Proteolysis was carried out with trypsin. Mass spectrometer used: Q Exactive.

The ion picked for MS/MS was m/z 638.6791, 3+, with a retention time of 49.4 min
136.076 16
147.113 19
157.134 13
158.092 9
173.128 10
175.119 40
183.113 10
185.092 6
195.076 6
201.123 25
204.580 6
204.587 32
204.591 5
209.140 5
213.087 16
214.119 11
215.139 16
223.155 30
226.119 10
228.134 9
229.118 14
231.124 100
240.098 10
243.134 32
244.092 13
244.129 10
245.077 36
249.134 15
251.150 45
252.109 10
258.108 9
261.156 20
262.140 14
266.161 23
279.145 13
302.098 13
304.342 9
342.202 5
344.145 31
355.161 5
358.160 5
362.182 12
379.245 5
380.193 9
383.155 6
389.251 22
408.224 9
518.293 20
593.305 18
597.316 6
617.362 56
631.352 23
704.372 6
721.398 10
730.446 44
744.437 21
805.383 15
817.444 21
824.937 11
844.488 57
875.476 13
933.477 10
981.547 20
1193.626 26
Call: KHLEVNPDHNIVETLR
Est. probability: 99%
Mods: none
Precursor mass error: +1.9 ppm
Intensity explained: 35%
Bonds covered: 10 of 15
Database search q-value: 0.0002
Precursor neutral mass: 1913.015 Da
Residues the ladder does not order: K1-H2, E4-N6, P7-D8, T14-L15
Peak labels: 175.119 (y1); 389.251 (y3); 518.293 (y4); 617.362 (y5); 730.446 (y6); 844.488 (y7); 981.547 (y8); 1193.626 (y10); 597.316 (y10^2); 824.937 (y14^2); 266.161 (b2); 379.245 (b3); 721.398 (b6); 933.477 (b8); 158.092 (y1-NH3); 249.134 (b2-NH3); 704.372 (b6-NH3); 342.202 (int LEV); 362.182 (int HLE-H2O); 380.193 (int HLE)